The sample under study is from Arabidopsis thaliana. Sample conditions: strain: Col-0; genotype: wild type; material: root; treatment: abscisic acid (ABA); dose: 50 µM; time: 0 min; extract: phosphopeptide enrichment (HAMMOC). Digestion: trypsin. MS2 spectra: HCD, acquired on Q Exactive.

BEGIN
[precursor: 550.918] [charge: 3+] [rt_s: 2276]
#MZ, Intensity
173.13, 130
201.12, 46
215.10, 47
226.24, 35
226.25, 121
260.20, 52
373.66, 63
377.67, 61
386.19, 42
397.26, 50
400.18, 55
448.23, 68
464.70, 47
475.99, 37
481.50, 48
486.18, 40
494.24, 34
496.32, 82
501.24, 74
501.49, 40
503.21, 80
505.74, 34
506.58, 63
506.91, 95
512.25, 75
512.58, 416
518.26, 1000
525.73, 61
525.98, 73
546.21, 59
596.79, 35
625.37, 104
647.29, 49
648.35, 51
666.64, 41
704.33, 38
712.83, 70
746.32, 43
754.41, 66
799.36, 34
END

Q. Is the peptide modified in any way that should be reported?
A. Yes, this peptide carries phosphorylation on S7.

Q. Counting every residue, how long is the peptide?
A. Peptide length = 14 residues.

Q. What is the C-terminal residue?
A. Lysine (K)

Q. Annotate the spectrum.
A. y2 (260.20); y3 (397.26); b8-H3PO4++ (400.18); b9-H3PO4++ (464.70); b5-NH3 (486.18); y4 (496.32); b5 (503.21); parent-H3PO4+++ (518.26); y5 (625.37); b12-H3PO4++ (647.29); y13-H3PO4++ (712.83); y6 (754.41); b8-H3PO4 (799.36)

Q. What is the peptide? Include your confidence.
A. KGDSDLS(ph)NEEVHLK (almost certain)

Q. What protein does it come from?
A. PTI1-like tyrosine-protein kinase 2 (PTI12, O49339), residues 11 to 24; the same sequence is also encoded elsewhere (other genes: 2).

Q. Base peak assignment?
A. Identity of m/z 518.26: parent-H3PO4+++ - the whole peptide after loss of phosphoric acid.

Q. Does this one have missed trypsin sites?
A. Yes: after K1 (1 in all).